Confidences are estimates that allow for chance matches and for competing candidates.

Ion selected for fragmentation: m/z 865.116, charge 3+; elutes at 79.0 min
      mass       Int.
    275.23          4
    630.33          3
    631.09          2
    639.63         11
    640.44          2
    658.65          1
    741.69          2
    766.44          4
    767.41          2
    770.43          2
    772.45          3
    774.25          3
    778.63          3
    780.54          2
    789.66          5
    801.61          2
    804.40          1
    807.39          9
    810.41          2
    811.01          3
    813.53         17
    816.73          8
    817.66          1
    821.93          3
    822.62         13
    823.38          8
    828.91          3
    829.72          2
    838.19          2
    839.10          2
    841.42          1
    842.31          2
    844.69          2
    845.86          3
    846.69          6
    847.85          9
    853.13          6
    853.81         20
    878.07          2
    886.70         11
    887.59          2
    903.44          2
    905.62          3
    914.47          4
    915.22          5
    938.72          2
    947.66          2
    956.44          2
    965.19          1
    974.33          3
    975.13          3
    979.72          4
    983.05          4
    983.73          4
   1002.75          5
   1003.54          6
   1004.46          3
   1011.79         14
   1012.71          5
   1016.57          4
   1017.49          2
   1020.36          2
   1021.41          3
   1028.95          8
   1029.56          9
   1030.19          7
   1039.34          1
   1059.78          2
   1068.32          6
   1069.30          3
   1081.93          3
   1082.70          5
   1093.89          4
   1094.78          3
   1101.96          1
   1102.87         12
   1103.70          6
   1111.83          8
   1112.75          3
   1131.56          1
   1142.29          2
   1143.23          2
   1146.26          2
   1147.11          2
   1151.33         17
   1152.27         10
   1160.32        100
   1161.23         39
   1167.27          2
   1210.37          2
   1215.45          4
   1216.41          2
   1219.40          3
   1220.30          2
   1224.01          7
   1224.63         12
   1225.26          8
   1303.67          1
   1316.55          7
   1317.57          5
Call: GVSQSLGHHIANDAIRDWVFDKK
How sure: confident, 99%
PTMs: none
Monoisotopic mass: 2592.3197 Da
Share of listed intensity explained: 44%
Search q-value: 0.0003
Observed mass: 2592.326 Da
Stretches of unproven order: G1-V2, S3-Q4, S5-L6, A11-D13, A14-R16, V19-D21
Peak labels: y(2) +KK (275.23) | y(6) (822.62) | y(10) 2+ (639.63) | y(15) 2+ (914.47) | y(16) 2+ +H (983.05) | y(17) 2+ +G (1011.79) | y(19) 2+ +SL (1111.83) | y(21) 3+ +SQ (813.53) | b(8) (766.44) | b(9) +H (903.44) | b(10) +I (1016.57) | b(13) +AND (1316.55) | b(16) 2+ +AIR (828.91) | b(17) 2+ +D (886.70) | b(18) 2+ +W (979.72) | b(21) 2+ +VFD (1160.32) | b(22) 3+ +K (816.73) | b(21)-H2O 2+ (1151.33) | b(20) 2+ or y(19)-H2O 2+ (1102.87) | b(8) iso1 (767.41) | b(10) iso1 (1017.49) | b(13) iso1 (1317.57)

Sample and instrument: Proteins were cut into peptides with trypsin. Fragmentation: CID; instrument: LTQ Orbitrap. Fragment tolerance: 0.5 m/z.